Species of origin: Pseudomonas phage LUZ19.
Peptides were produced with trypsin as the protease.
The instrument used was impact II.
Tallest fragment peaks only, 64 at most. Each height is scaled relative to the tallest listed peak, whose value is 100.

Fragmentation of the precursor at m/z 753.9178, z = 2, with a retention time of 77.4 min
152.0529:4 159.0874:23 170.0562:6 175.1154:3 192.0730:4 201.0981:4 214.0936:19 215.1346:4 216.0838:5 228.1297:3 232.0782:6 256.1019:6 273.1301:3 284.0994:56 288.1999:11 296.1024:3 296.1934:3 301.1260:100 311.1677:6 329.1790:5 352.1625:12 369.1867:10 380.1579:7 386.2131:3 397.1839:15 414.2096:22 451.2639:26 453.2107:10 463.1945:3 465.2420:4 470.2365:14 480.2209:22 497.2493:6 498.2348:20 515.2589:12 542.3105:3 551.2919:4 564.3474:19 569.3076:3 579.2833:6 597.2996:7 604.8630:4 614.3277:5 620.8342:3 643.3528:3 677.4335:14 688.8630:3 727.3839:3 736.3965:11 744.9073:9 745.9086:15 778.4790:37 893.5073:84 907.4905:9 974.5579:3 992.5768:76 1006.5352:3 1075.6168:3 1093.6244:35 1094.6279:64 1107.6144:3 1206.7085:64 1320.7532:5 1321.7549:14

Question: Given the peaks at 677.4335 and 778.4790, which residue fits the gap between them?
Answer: The gap amounts to 101.0455; the matching residue is threonine (T) at residue mass 101.0477.

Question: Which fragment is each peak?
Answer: 301.13: b2, 893.51: y7, 992.58: y8, 1206.71: y10, 284.10: b2-NH3, 778.48: y6, 1093.62: y9, 451.26: y3, 414.21: b3, 498.23: b4-NH3, 564.35: y4, 397.18: b3-NH3, 677.43: y5, 515.26: b4, 288.20: y2, 744.91: precursor-H2O++, 597.30: b5-NH3, 311.17: NLT-H2O internal, 497.25: b4-H2O, 1320.75: y11, 614.33: b5, 329.18: NLT internal, 273.13: a2, 386.21: a3, 1075.62: y9-H2O, 974.56: y8-H2O

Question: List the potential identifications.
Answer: WNLTVDTLLYLR - 99%

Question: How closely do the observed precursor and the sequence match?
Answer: The m/z calculates to 753.9194, so the error is -2.1 ppm.

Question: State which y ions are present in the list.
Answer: y2, y3, y4, y5, y6, y7, y8, y9, y10 and y11.